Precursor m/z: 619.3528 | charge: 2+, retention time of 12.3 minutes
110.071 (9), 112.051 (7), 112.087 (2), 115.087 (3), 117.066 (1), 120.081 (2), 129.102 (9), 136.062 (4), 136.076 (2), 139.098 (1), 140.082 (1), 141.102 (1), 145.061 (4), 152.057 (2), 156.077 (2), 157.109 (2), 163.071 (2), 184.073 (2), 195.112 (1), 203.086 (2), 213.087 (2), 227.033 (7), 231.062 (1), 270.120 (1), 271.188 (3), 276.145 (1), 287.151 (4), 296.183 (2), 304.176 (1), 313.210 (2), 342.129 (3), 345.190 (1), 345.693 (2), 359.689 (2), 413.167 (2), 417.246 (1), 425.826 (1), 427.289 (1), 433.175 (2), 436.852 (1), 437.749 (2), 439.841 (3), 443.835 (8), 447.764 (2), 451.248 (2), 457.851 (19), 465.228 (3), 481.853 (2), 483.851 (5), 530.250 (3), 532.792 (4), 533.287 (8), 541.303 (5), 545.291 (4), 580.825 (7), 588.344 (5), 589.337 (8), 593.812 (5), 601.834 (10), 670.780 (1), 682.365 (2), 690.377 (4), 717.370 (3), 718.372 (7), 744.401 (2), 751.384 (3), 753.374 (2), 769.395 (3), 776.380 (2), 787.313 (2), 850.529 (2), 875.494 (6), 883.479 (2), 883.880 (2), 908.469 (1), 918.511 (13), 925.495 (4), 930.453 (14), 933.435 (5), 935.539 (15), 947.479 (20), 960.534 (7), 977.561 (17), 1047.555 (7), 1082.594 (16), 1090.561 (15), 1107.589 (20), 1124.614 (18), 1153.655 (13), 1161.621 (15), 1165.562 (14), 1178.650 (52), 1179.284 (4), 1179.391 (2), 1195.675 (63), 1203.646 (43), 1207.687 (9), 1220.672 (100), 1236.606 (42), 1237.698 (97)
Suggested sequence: RRRSQHREL - high
Chemical formula: C49H88N24O14 | Calculated monoisotopic mass: 1236.6912 Da | Backbone bonds with an ion: 6 of 8 | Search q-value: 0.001 | Protein match: Differentially expressed in FDCP 6 homolog (DEF6, Q9H4E7) | Species: Homo sapiens | Order not fixed by the main ion series: Q5-H6, E8-L9
Fragment assignments: 1237.698: precursor | 977.561: b7 | 110.071: Imm-H | 960.534: b7-NH3 | 541.303: y8(2+) | 532.792: y8-NH3(2+) | 545.291: b8-NH3(2+) | 925.495: y7 | 751.384: y6-H2O | 769.395: y6 | 313.210: b2 | 112.087: Imm-R-NH3 | 296.183: b2-NH3 | 682.365: y5 | 908.469: y7-NH3 | 417.246: y3

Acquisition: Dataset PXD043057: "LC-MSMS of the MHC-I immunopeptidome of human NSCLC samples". Source species: Homo sapiens. Frozen tumor tissue homogenized in CHAPS lysis buffer; MHC I complexes immunoprecipitated with W6/32 antibody beads, acid-eluted, peptides desalted on C18 stage tips; label-free nanoLC-MS/MS (C18, positive mode) on Q Exactive HF or Orbitrap Exploris 480. Recorded for this sample: material: lung tumor tissue; clinical group: non-small cell lung carcinoma; extract: MHC class I immunoprecipitation (W6/32), eluted peptides. Proteolytic digestion was not part of the sample preparation.